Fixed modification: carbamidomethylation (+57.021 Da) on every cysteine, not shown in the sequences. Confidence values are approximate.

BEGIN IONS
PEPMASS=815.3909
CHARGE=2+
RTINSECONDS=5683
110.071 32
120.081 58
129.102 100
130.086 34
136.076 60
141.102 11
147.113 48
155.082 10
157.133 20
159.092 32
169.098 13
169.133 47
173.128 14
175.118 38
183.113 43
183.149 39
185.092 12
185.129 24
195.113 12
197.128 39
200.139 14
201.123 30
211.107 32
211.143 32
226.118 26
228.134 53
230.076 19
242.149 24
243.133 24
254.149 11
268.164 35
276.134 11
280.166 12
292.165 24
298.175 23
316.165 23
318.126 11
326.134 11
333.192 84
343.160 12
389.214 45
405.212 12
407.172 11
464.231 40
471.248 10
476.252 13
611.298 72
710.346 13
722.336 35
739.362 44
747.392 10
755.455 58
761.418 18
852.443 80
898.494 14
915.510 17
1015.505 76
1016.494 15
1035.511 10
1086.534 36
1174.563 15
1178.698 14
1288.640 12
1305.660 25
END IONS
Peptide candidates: {"LNDNSAYLQFMWK": 0.99}
Modifications: none; Chemical formula: C75H108N18O21S; Calculated monoisotopic mass: 1628.7657 Da; Mass error: +0.9 ppm; Protein: Spectrin alpha chain isoform X1 (551291, A0A7M7IGA1)
Peaks accounted for:
129.102 → y1-H2O
333.192 → y2
852.443 → y6
1015.505 → y7
611.298 → y4
136.076 → Imm-Y
120.081 → Imm-F
228.134 → b2
147.113 → y1
739.362 → y5
464.231 → y3
1086.534 → y8
722.336 → y5-NH3
130.086 → y1-NH3
159.092 → Imm-W
211.107 → b2-NH3
242.149 → int(LQ)
316.165 → y2-NH3
230.076 → int(ND)
200.139 → a2
476.252 → int(AYLQ)
343.160 → b3
405.212 → int(YLQ)
326.134 → b3-NH3
407.172 → int(QFM)
276.134 → int(QF)
318.126 → int(MW)

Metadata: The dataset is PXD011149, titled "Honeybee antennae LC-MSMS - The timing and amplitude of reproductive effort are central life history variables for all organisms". Sample origin: Apis mellifera. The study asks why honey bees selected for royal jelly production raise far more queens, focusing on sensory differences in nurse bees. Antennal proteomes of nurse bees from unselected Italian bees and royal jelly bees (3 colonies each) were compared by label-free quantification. Protease for the digest: trypsin. Instrument = Q Exactive.